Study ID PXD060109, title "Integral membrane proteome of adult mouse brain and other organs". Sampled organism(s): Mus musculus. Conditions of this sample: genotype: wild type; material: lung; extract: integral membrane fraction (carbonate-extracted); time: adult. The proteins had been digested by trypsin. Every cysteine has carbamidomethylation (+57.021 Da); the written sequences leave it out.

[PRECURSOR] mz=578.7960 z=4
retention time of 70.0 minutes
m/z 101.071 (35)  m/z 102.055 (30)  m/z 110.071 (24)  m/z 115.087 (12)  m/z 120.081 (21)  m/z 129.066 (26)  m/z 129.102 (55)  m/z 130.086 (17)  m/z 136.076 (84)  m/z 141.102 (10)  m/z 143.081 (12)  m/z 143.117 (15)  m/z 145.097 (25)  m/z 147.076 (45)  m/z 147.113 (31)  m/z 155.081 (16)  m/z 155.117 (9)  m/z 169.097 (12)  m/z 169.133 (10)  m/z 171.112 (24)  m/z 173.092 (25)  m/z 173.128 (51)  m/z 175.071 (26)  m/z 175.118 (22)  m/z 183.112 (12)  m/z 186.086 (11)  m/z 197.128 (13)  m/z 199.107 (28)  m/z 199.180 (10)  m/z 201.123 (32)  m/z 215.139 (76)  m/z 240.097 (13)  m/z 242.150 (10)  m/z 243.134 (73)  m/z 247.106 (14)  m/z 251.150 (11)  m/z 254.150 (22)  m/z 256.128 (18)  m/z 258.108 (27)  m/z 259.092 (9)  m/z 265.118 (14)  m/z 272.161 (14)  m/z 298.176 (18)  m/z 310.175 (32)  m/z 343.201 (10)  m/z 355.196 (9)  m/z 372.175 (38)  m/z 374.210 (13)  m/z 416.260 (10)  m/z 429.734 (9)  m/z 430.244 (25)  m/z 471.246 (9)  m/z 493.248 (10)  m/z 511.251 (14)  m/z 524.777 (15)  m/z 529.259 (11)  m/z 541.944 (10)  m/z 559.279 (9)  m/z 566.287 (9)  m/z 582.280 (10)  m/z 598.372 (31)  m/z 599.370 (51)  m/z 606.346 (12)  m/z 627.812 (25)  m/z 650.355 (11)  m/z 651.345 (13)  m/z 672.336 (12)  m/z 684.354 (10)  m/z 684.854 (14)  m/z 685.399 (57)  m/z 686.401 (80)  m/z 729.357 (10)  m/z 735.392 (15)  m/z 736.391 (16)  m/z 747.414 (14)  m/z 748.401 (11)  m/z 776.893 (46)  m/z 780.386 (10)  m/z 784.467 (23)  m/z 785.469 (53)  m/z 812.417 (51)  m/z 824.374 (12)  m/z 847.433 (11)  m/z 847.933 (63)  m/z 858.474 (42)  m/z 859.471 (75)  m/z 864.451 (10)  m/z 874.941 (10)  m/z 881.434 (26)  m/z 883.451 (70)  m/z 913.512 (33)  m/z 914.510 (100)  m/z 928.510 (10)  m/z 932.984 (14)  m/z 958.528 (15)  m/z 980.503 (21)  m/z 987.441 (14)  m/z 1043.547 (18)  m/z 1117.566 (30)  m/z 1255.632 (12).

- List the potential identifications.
  SSTATVAAAGQIHHVTENGGLYK
Estimated probability: 99%

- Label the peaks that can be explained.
  imm. Q	101.071
imm. E	102.055
imm. H	110.071
y1-H2O	129.102
y1-NH3	130.086
imm. Y	136.076
a2	147.076
y1	147.113
b2	175.071
int VAA	242.150
int ATV-H2O	254.150
b3-H2O	258.108
int ATV	272.161
y2	310.175
b6-H2O	529.259
y15+++	541.944
y10++	559.279
y11++	627.812
y6	651.345
y12++	684.354
y12++ 13C	684.854
y14++	776.893
y7	780.386
y15++	812.417
y16++	847.933
y17-NH3++	874.941
y8	881.434
y17++	883.451
y18++	932.984
y9	980.503
y10	1117.566